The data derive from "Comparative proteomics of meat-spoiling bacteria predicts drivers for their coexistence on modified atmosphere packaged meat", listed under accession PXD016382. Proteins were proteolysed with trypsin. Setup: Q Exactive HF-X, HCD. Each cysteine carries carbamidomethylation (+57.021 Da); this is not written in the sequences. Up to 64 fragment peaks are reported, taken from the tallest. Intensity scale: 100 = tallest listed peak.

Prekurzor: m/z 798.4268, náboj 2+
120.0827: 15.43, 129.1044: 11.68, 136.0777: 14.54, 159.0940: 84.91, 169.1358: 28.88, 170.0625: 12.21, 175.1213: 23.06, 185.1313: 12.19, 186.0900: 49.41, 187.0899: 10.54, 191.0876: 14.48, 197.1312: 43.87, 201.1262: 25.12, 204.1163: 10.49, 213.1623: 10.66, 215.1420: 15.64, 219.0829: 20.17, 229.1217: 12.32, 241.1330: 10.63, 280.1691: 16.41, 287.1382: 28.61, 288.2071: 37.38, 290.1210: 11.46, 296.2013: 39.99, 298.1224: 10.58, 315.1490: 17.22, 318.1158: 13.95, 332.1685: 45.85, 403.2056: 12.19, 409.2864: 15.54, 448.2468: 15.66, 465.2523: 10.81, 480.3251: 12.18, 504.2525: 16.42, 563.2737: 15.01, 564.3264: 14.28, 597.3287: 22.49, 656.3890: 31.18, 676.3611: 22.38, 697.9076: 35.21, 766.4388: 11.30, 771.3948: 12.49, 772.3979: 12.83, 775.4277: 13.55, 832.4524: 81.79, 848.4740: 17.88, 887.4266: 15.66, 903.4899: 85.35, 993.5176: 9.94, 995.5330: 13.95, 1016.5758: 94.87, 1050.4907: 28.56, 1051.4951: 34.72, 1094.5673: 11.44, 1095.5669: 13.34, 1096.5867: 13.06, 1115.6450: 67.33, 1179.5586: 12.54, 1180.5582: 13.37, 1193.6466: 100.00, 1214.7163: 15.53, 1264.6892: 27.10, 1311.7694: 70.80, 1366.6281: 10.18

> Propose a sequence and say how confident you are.
* LAM[Oxidation]APTFFNEIAVR [99%]

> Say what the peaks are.
imm. F at 120.0827 | y1 at 175.1213 | b2 at 185.1313 | b3 at 332.1685 | b4 at 403.2056 | y10++ at 597.3287 | y7 at 848.4740 | y8 at 995.5330 | y9 at 1096.5867 | y10 at 1193.6466 | y11 at 1264.6892